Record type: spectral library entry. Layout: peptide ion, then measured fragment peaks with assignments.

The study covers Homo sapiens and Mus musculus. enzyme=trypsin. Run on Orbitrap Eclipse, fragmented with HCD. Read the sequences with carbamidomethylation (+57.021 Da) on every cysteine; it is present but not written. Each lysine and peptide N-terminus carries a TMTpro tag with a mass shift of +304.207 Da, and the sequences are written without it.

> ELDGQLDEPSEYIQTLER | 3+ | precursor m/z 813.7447
• m/z 120.081 intensidad 19
• m/z 136.075 intensidad 16 [immonium Y]
• m/z 157.097 intensidad 12 [int. PS-CO]
• m/z 167.081 intensidad 15 [int. PS-H2O]
• m/z 175.119 intensidad 45 [y1]
• m/z 181.476 intensidad 65
• m/z 185.092 intensidad 16 [int. PS]
• m/z 186.087 intensidad 13 [int. GQ]
• m/z 217.082 intensidad 16 [int. SE]
• m/z 229.118 intensidad 15 [int. LD]
• m/z 245.077 intensidad 13 [int. DE]
• m/z 296.124 intensidad 28 [int. EPS-H2O]
• m/z 304.161 intensidad 11 [y2]
• m/z 305.214 intensidad 19 [tag ion]
• m/z 314.135 intensidad 21 [int. EPS]
• m/z 380.145 intensidad 11 [int. SEY]
• m/z 406.262 intensidad 11 [a1]
• m/z 417.246 intensidad 13 [y3]
• m/z 434.257 intensidad 86 [b1]
• m/z 451.320 intensidad 18
• m/z 477.198 intensidad 20 [int. PSEY]
• m/z 518.293 intensidad 23 [y4]
• m/z 529.331 intensidad 17 [b2-H2O]
• m/z 547.341 intensidad 52 [b2]
• m/z 646.352 intensidad 39 [y5]
• m/z 662.368 intensidad 97 [b3]
• m/z 719.390 intensidad 35 [b4]
• m/z 736.416 intensidad 27
• m/z 759.436 intensidad 35 [y6]
• m/z 819.453 intensidad 25 [a5]
• m/z 847.448 intensidad 94 [b5]
• m/z 922.499 intensidad 48 [y7]
• m/z 1051.542 intensidad 23 [y8]
• m/z 1075.558 intensidad 27 [b7]
• m/z 1138.574 intensidad 43 [y9]
• m/z 1204.602 intensidad 17 [b8]
• m/z 1235.626 intensidad 100 [y10]
• m/z 1364.668 intensidad 13 [y11]
• m/z 1479.696 intensidad 12 [y12]
• m/z 1480.698 intensidad 13 [y12+i]
Match confidence: high

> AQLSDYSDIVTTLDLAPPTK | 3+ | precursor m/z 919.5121
• m/z 136.075 intensidad 31 [immonium Y]
• m/z 181.473 intensidad 5
• m/z 181.479 intensidad 10
• m/z 185.092 intensidad 7 [int. TT-H2O]
• m/z 201.123 intensidad 7 [int. LS]
• m/z 203.102 intensidad 6 [int. TT]
• m/z 229.118 intensidad 4 [int. DI]
• m/z 233.180 intensidad 6
• m/z 251.102 intensidad 5 [int. YS]
• m/z 305.214 intensidad 8 [tag ion]
• m/z 309.201 intensidad 8
• m/z 325.214 intensidad 13 [y3^2]
• m/z 330.166 intensidad 5 [int. TLD]
• m/z 348.119 intensidad 6 [int. SDY-H2O]
• m/z 366.130 intensidad 7 [int. SDY]
• m/z 373.740 intensidad 23 [y4^2]
• m/z 376.251 intensidad 16 [b1]
• m/z 401.225 intensidad 7
• m/z 410.230 intensidad 6
• m/z 451.320 intensidad 22 [y1]
• m/z 491.762 intensidad 13
• m/z 504.310 intensidad 30 [b2]
• m/z 535.278 intensidad 7
• m/z 552.368 intensidad 22 [y2]
• m/z 562.352 intensidad 4
• m/z 583.786 intensidad 4
• m/z 592.791 intensidad 4
• m/z 617.394 intensidad 26 [b3]
• m/z 649.420 intensidad 41 [y3]
• m/z 704.426 intensidad 18 [b4]
• m/z 745.470 intensidad 5
• m/z 746.473 intensidad 99 [y4]
• m/z 817.510 intensidad 9 [y5]
• m/z 819.452 intensidad 80 [b5]
• m/z 982.516 intensidad 14 [b6]
• m/z 1069.547 intensidad 7 [b7]
• m/z 1166.563 intensidad 4 [b8-H2O]
• m/z 1184.574 intensidad 100 [b8]
• m/z 1297.658 intensidad 21 [b9]
• m/z 1396.725 intensidad 10 [b10]
Match confidence: high

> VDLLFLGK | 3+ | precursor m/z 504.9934
• m/z 120.081 intensidad 79 [immonium F]
• m/z 120.086 intensidad 1
• m/z 171.113 intensidad 1 [int. LG]
• m/z 175.087 intensidad 2
• m/z 179.170 intensidad 1
• m/z 181.475 intensidad 5
• m/z 181.481 intensidad 1
• m/z 230.170 intensidad 5
• m/z 232.177 intensidad 2
• m/z 233.165 intensidad 11 [int. LF-CO]
• m/z 233.180 intensidad 7
• m/z 261.160 intensidad 2 [int. LF]
• m/z 305.215 intensidad 7 [tag ion]
• m/z 376.288 intensidad 5 [a1]
• m/z 388.288 intensidad 2
• m/z 404.283 intensidad 13 [b1]
• m/z 421.309 intensidad 1
• m/z 447.289 intensidad 2
• m/z 451.320 intensidad 16 [y1]
• m/z 507.339 intensidad 4
• m/z 508.320 intensidad 2
• m/z 508.342 intensidad 96 [y2]
• m/z 518.307 intensidad 5
• m/z 519.310 intensidad 91 [b2]
• m/z 546.358 intensidad 1
• m/z 604.399 intensidad 11 [a3]
• m/z 621.426 intensidad 21 [y3]
• m/z 631.392 intensidad 4
• m/z 632.394 intensidad 100 [b3]
• m/z 690.411 intensidad 2
• m/z 717.483 intensidad 13 [a4]
• m/z 744.476 intensidad 3
• m/z 745.478 intensidad 70 [b4]
• m/z 768.494 intensidad 5 [y4]
• m/z 864.551 intensidad 4 [y5-NH3]
• m/z 892.546 intensidad 10 [b5]
Match confidence: high

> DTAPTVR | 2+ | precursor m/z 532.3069
• m/z 158.092 intensidad 9 [y1-NH3]
• m/z 171.113 intensidad 4 [int. PT-CO]
• m/z 175.119 intensidad 45 [y1]
• m/z 181.097 intensidad 7 [int. PT-H2O]
• m/z 181.476 intensidad 23
• m/z 199.108 intensidad 8 [int. PT]
• m/z 230.170 intensidad 4
• m/z 257.161 intensidad 10 [y2-NH3]
• m/z 274.187 intensidad 6 [y2]
• m/z 280.166 intensidad 6
• m/z 323.225 intensidad 5
• m/z 412.255 intensidad 6
• m/z 420.241 intensidad 15 [b1]
• m/z 437.250 intensidad 4
• m/z 455.261 intensidad 31 [y4-NH3]
• m/z 472.288 intensidad 12 [y4]
• m/z 521.289 intensidad 15 [b2]
• m/z 543.325 intensidad 9 [y5]
• m/z 564.331 intensidad 5 [a3]
• m/z 592.326 intensidad 43 [b3]
• m/z 600.346 intensidad 14
• m/z 626.362 intensidad 4 [y6-H2O]
• m/z 644.372 intensidad 100 [y6]
• m/z 742.371 intensidad 3
• m/z 746.399 intensidad 4
• m/z 772.414 intensidad 9 [b5-H2O]
• m/z 790.425 intensidad 13 [b5]
• m/z 831.432 intensidad 5
• m/z 834.442 intensidad 3
• m/z 858.443 intensidad 4
• m/z 859.441 intensidad 8
• m/z 862.452 intensidad 4
• m/z 885.444 intensidad 13
• m/z 888.454 intensidad 7
• m/z 902.469 intensidad 50
• m/z 903.468 intensidad 70
• m/z 905.479 intensidad 29
• m/z 906.477 intensidad 35
• m/z 908.487 intensidad 15
• m/z 931.464 intensidad 4
Match confidence: high